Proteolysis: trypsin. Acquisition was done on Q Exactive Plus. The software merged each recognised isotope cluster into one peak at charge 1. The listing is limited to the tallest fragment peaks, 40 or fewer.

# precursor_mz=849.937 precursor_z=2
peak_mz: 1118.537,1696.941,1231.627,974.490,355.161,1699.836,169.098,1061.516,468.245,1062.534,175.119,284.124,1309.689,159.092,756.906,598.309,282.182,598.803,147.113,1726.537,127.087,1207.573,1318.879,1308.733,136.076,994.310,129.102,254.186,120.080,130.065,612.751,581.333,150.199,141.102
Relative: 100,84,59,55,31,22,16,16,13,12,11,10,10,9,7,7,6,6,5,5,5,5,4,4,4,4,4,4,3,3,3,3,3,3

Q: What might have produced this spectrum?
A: DAPAILGSPSSEASQLR
How sure: 0.99
Other candidates: n/a

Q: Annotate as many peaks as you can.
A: 1118.54: y11 | 1231.63: y12 | 974.49: y9 | 355.16: b4 | 169.10: int. AP | 1061.52: y10 | 468.25: b5 | 175.12: y1 | 284.12: b3 | 756.91: y15²⁺ | 282.18: int. PAI | 581.33: b6 | 141.10: int. AP-CO

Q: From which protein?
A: TetR family transcriptional regulator (tetC_1, A0A2U2XL86), residues 112 to 128; number of other genes with the same peptide: 2.

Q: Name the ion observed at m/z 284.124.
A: The signal at m/z 284.124 is annotated b3: the first 3 residues (DAP), charge 1+.

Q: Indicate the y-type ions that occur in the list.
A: y1, y9, y10, y11, y12 and y15.

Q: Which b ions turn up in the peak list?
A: b3, b4, b5 and b6.